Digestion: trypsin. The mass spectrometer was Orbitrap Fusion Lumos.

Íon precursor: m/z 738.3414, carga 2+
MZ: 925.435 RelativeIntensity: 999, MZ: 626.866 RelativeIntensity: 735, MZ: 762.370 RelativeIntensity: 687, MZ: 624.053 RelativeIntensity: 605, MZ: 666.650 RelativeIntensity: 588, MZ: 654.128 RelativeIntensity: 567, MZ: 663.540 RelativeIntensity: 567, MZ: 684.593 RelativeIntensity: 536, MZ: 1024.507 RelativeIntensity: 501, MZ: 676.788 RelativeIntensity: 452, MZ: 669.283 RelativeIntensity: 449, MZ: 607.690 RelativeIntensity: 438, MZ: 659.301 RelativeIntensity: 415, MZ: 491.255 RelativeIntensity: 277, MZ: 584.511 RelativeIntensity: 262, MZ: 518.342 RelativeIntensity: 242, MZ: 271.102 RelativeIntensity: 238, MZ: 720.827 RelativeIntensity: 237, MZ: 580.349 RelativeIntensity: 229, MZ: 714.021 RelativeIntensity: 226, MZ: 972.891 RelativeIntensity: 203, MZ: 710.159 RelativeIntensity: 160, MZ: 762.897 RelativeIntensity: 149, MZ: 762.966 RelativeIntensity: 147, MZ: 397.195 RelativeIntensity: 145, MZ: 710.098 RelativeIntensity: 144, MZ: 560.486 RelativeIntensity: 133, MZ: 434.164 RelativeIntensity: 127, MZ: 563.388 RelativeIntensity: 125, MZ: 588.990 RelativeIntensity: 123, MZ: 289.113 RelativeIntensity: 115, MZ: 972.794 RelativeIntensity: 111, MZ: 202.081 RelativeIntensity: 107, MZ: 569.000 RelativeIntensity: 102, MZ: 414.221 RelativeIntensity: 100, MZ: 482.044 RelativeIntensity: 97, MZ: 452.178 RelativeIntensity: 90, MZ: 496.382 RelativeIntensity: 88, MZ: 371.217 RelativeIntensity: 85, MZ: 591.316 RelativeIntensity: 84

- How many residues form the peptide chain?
  Number of residues: 13.

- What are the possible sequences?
  SNSYVYGVDTSQR
P(correct): 99%

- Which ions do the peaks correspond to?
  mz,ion
925.435,y8+
762.370,y7+
1024.507,y9+
491.255,y4+
271.102,b3-H2O+
434.164,b4-H2O+
289.113,b3+
202.081,b2+
452.178,b4+

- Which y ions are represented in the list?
  y4, y7, y8 and y9.

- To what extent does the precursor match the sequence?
  By calculation the m/z is 738.3417, which means an error of -0.4 ppm.

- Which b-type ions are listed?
  b2, b3 and b4.